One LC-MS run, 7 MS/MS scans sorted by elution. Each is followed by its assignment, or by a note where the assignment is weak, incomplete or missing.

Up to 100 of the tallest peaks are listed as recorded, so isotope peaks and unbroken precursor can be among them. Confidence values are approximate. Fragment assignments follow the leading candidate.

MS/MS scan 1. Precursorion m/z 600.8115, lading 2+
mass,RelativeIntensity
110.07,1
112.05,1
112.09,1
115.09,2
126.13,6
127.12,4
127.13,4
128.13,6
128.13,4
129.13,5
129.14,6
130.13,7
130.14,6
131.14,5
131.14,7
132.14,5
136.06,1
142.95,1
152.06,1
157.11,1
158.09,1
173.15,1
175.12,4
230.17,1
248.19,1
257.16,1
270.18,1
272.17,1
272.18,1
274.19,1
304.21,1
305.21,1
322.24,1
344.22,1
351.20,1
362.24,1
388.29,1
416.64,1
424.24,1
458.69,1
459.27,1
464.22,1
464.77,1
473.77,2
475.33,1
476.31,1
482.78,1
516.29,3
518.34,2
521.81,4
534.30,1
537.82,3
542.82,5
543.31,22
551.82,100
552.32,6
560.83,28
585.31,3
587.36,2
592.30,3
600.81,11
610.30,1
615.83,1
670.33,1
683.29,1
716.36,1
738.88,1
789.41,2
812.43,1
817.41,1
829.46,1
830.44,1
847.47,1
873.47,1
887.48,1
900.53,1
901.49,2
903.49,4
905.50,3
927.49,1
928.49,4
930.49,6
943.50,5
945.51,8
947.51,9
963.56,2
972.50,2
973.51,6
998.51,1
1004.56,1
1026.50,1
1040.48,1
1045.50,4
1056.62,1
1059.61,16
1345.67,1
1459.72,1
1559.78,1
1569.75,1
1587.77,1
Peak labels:
  175.12 y1
  274.19 y2
  459.27 y4
  516.29 y5
  683.29 y6
  362.24 b1
  518.34 b2
  464.22 b6++
  1026.50 b7
  157.11 y1-H2O
  158.09 y1-NH3
  257.16 y2-NH3
  585.31 y6-H3PO4
  587.36 b3-H3PO4
  351.20 b5-H3PO4++
  829.46 b6-H3PO4
  464.77 b7-H3PO4++
  998.51 a7
  551.82 prec-H3PO4++
  592.30 prec-NH3++
  600.81 prec++
  112.09 imm R-NH3
  305.21 cleaved tag
  126.13 reporter ion
  127.12 reporter ion
  127.13 reporter ion
  128.13 reporter ion
  128.13 reporter ion
  129.13 reporter ion
  129.14 reporter ion
  130.13 reporter ion
  130.14 reporter ion
  131.14 reporter ion
  131.14 reporter ion
  132.14 reporter ion
Suggested sequence: [+304.2071]-GRS[+79.9663]GGQVR (prob. 0.90)
Modifications: a TMTpro tag on the N-terminus and phosphorylation on S3 | Elemental formula: C39[13C]7H83N16[15N]2O17P | Intensity explained: 53% | Bonds covered: 6 of 7

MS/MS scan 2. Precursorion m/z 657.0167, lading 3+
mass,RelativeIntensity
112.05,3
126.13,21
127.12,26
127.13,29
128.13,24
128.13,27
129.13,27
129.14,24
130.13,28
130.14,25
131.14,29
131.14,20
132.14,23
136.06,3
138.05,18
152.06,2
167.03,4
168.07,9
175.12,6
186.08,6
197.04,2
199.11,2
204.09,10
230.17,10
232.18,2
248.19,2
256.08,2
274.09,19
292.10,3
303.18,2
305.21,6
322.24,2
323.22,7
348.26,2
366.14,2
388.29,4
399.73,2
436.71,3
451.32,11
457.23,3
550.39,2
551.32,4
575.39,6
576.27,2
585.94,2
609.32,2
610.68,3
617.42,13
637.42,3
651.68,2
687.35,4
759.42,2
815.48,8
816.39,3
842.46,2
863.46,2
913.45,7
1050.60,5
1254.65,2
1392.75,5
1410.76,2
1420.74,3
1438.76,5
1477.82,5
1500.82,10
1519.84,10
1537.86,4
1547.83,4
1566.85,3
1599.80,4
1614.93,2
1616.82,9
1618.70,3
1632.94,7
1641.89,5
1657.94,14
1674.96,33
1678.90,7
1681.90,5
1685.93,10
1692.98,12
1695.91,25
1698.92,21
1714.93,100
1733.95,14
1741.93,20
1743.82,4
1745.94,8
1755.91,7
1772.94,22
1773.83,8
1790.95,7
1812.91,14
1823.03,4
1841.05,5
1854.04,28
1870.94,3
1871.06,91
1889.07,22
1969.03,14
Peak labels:
  451.32 y1
  550.39 y2
  637.42 y3
  617.42 b2
  457.23 b4++
  1254.65 y10-H3PO4
  1410.76 y11-H3PO4
  815.48 b4-H3PO4
  1420.74 b11-H3PO4
  1969.03 prec
  305.21 cleaved tag
  126.13 reporter ion
  127.12 reporter ion
  127.13 reporter ion
  128.13 reporter ion
  128.13 reporter ion
  129.13 reporter ion
  129.14 reporter ion
  130.13 reporter ion
  130.14 reporter ion
  131.14 reporter ion
  131.14 reporter ion
  132.14 reporter ion
Suggested sequence: [+304.2071]-RRES[+79.9663]ASSSSSVK[+304.2071] (prob. 0.75); [+304.2071]-RRESAS[+79.9663]SSSSVK[+304.2071] (prob. 0.15)
The peaks do not settle the modification site.

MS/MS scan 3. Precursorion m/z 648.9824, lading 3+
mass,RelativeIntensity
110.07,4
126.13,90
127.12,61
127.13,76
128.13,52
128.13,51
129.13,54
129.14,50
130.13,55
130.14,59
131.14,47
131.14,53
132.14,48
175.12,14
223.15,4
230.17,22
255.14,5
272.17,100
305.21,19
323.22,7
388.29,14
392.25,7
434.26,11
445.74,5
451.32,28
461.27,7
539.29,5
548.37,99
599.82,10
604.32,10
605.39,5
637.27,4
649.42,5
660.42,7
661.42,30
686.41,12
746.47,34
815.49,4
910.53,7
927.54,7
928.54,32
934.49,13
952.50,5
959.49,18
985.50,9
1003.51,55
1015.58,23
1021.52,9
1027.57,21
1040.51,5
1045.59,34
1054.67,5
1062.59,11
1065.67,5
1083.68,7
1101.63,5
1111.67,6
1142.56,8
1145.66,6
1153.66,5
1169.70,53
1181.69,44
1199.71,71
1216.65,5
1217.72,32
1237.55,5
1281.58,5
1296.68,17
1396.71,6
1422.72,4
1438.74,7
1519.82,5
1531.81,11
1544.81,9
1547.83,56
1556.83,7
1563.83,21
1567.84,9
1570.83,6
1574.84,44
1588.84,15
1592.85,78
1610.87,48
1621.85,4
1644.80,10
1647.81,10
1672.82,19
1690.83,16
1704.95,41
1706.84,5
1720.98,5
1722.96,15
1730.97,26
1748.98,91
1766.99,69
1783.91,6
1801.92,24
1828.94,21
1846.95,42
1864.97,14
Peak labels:
  451.32 y1
  548.37 y2
  746.47 y4
  434.26 b1
  815.49 y5-H3PO4
  1145.66 y8-H3PO4
  604.32 b3-H3PO4
  934.49 b6-H3PO4
  305.21 cleaved tag
  126.13 reporter ion
  127.12 reporter ion
  127.13 reporter ion
  128.13 reporter ion
  128.13 reporter ion
  129.13 reporter ion
  129.14 reporter ion
  130.13 reporter ion
  130.14 reporter ion
  131.14 reporter ion
  131.14 reporter ion
  132.14 reporter ion
Suggested sequence: [+304.2071]-ET[+79.9663]SSSRS[+79.9663]PTPK[+304.2071] (prob. 0.40); [+304.2071]-ETS[+79.9663]SSRS[+79.9663]PTPK[+304.2071] (prob. 0.30); [+304.2071]-ET[+79.9663]SSSRSPT[+79.9663]PK[+304.2071] (prob. 0.10); [+304.2071]-ETS[+79.9663]SSRSPT[+79.9663]PK[+304.2071] (prob. 0.05); something unlisted (prob. 0.15)
The peaks do not settle the modification site.

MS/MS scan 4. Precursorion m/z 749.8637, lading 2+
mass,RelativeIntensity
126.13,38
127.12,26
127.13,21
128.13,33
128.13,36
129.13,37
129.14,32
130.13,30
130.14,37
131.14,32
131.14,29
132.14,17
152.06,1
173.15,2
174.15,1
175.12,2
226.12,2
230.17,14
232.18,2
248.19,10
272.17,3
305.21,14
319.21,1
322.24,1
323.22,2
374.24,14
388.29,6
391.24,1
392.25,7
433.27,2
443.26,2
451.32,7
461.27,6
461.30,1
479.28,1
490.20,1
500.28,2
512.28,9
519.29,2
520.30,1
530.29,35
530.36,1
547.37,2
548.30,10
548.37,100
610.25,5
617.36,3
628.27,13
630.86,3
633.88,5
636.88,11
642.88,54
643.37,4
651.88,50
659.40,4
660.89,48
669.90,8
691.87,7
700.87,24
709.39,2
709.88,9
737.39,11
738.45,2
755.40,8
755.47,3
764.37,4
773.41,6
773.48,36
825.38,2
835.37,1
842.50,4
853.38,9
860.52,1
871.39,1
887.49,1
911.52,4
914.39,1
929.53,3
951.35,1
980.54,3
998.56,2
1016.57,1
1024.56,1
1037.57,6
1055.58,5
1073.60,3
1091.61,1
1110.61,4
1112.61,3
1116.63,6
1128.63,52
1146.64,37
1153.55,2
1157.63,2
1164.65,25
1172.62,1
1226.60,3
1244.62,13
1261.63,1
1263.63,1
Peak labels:
  451.32 y1
  548.37 y2
  773.48 y4
  951.35 b5
  530.36 y2-H2O
  659.40 y3-NH3
  755.47 y4-H2O
  842.50 y5-H3PO4
  929.53 y6-H3PO4
  461.27 b2-H3PO4
  628.27 b3-H3PO4
  853.38 b5-H3PO4
  700.87 prec-H3PO4++
  305.21 cleaved tag
  126.13 reporter ion
  127.12 reporter ion
  127.13 reporter ion
  128.13 reporter ion
  128.13 reporter ion
  129.13 reporter ion
  129.14 reporter ion
  130.13 reporter ion
  130.14 reporter ion
  131.14 reporter ion
  131.14 reporter ion
  132.14 reporter ion
Suggested sequence: [+304.2071]-S[+79.9663]SS[+79.9663]PQPK[+304.2071] (prob. 0.55); [+304.2071]-SS[+79.9663]S[+79.9663]PQPK[+304.2071] (prob. 0.45)
The peaks do not settle the modification site.

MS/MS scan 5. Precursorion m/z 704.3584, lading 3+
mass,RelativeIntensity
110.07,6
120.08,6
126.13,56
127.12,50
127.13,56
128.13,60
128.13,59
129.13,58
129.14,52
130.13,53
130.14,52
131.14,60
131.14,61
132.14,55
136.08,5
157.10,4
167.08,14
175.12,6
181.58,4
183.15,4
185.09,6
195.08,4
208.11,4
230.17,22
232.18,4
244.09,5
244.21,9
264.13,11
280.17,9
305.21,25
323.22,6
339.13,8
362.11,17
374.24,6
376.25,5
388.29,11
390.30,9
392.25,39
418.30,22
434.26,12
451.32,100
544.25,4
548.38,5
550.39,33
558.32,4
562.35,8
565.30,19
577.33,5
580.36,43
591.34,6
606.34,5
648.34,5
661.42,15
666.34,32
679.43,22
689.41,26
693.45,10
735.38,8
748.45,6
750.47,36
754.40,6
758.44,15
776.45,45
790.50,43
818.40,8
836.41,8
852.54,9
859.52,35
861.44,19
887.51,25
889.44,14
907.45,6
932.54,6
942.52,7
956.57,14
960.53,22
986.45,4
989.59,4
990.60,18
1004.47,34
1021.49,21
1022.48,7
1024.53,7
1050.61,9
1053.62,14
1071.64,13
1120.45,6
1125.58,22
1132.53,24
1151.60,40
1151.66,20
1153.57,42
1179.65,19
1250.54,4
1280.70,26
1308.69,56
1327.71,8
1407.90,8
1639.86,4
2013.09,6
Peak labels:
  451.32 y1
  550.39 y2
  679.43 y3
  750.47 y4
  434.26 b1
  565.30 b2
  666.34 b3
  1120.45 b7
  661.42 y3-H2O
  648.34 b3-H2O
  836.41 b5-H3PO4
  907.45 b6-H3PO4
  1022.48 b7-H3PO4
  305.21 cleaved tag
  126.13 reporter ion
  127.12 reporter ion
  127.13 reporter ion
  128.13 reporter ion
  128.13 reporter ion
  129.13 reporter ion
  129.14 reporter ion
  130.13 reporter ion
  130.14 reporter ion
  131.14 reporter ion
  131.14 reporter ion
  132.14 reporter ion
Suggested sequence: [+304.2071]-EMTTS[+79.9663]ADQIAEVK[+304.2071] (prob. 0.90); [+304.2071]-EMTT[+79.9663]SADQIAEVK[+304.2071] (prob. 0.05)
The peaks do not settle the modification site.
Modifications: a TMTpro tag on the N-terminus, phosphorylation on S5 and a TMTpro tag on K13 | Elemental formula: C74[13C]14H150N17[15N]4O33PS | Intensity explained: 49% | Bonds covered: 8 of 12

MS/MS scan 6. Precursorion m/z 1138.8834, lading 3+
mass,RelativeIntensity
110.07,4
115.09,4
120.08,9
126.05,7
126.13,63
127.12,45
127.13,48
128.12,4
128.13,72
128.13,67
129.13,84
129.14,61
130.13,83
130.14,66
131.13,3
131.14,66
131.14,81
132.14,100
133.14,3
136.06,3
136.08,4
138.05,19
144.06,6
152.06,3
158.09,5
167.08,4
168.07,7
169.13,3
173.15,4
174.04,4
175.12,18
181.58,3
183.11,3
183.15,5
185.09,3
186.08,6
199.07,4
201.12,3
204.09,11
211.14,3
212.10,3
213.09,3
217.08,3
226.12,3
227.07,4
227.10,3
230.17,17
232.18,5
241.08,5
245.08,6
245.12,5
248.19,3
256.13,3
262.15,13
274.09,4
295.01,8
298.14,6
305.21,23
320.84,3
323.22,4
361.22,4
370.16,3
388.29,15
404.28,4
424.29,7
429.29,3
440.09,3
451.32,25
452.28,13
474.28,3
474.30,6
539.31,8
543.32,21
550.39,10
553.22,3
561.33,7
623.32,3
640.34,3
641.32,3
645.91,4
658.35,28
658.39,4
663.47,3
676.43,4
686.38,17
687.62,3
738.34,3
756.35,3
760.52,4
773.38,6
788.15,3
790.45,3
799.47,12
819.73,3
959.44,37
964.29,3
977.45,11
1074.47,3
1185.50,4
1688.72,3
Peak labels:
  175.12 y1
  262.15 y2
  361.22 y3
  474.30 y4
  452.28 b1
  539.31 b2
  686.38 b3
  799.47 b4
  158.09 y1-NH3
  245.12 y2-NH3
  543.32 y5-H3PO4
  658.35 y6-H3PO4
  773.38 y7-H3PO4
  959.44 y9-H3PO4
  1074.47 y10-H3PO4
  424.29 a1
  658.39 a3
  120.08 imm F
  305.21 cleaved tag
  126.13 reporter ion
  127.12 reporter ion
  127.13 reporter ion
  128.12 reporter ion
  128.13 reporter ion
  128.13 reporter ion
  129.13 reporter ion
  129.14 reporter ion
  130.13 reporter ion
  130.14 reporter ion
  131.13 reporter ion
  131.14 reporter ion
  131.14 reporter ion
  132.14 reporter ion
  133.14 reporter ion
Suggested sequence: [+304.2071]-FSFLSK[+304.2071]PVDENNQQDGEDDS[+79.9663]LVSR (prob. 0.99)
Modifications: a TMTpro tag on the N-terminus, a TMTpro tag on K6 and phosphorylation on S20 | Elemental formula: C131[13C]14H227N34[15N]4O54P | Intensity explained: 77% | Bonds covered: 8 of 23

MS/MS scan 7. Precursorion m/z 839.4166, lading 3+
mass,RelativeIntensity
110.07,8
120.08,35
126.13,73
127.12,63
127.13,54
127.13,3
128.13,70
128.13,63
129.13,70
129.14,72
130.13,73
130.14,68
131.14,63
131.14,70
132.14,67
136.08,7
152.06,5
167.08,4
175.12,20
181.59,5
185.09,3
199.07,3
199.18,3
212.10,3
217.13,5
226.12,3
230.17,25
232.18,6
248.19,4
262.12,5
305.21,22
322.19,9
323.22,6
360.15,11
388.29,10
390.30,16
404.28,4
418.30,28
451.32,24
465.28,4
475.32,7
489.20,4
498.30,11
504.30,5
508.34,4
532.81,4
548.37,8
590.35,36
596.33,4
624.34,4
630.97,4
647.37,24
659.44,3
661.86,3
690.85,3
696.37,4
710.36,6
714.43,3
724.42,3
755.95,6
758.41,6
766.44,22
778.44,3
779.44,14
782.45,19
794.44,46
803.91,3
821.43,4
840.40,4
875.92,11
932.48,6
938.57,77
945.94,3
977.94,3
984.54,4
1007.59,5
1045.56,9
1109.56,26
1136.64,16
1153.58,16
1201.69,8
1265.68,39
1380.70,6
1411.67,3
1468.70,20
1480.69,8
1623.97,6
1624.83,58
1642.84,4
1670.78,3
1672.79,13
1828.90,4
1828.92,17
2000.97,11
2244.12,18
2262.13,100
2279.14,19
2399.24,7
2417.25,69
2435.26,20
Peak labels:
  175.12 y1
  322.19 y2
  938.57 y5
  418.30 b1
  475.32 b2
  590.35 b3
  647.37 b4
  794.44 b5
  1153.58 b8
  1411.67 b10
  1007.59 y6-H3PO4
  504.30 y6-H3PO4++
  1136.64 y7-H3PO4
  1265.68 y8-H3PO4
  1380.70 y9-H3PO4
  690.85 y9-H3PO4++
  1624.83 y11-H3PO4
  1828.92 y13-H3PO4
  2000.97 y15-H3PO4
  1480.69 b11-H3PO4
  390.30 a1
  766.44 a5
  167.08 PS-H2O internal
  185.09 PS internal
  360.15 PFD internal
  489.20 PFDE internal
  120.08 imm F
  305.21 cleaved tag
  126.13 reporter ion
  127.12 reporter ion
  127.13 reporter ion
  127.13 reporter ion
  128.13 reporter ion
  128.13 reporter ion
  129.13 reporter ion
  129.14 reporter ion
  130.13 reporter ion
  130.14 reporter ion
  131.14 reporter ion
  131.14 reporter ion
  132.14 reporter ion
Suggested sequence: [+304.2071]-IGDGFPFDEES[+79.9663]PSK[+304.2071]FR (prob. 0.99)
Modifications: a TMTpro tag on the N-terminus, phosphorylation on S11 and a TMTpro tag on K14 | Elemental formula: C99[13C]14H169N22[15N]4O36P | Intensity explained: 69% | Bonds covered: 10 of 15

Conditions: The material is from Mus musculus. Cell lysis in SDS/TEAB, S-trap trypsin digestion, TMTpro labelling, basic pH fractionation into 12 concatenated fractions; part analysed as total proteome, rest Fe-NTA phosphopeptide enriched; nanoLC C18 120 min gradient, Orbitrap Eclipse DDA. Sample conditions: material: chondrocytes; extract: phosphopeptide enriched (Fe-NTA); fraction: 11. enzyme=trypsin.